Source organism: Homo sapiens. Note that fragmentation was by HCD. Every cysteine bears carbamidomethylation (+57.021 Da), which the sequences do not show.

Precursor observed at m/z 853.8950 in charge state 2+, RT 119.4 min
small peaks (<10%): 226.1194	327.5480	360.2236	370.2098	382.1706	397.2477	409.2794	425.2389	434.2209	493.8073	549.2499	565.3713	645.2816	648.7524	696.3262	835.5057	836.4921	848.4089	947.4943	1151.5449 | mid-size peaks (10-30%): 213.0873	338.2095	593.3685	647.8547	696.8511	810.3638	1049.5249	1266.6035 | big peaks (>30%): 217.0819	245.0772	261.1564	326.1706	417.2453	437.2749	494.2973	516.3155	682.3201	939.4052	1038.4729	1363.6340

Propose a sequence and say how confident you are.
DEVPDLVENFDEASK
Reliability: 0.99
Next best: none in contention

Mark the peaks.
y4	434.2209
y5	549.2499
y6	696.3262
y7	810.3638
y8	939.4052
y9	1038.4729
y10	1151.5449
y12	1363.6340
y12^2+	682.3201
b2	245.0772
a2	217.0819
int. PD	213.0873
int. EVP	326.1706
int. VPDL	425.2389

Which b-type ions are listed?
b2.

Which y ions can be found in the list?
y4, y5, y6, y7, y8, y9, y10 and y12.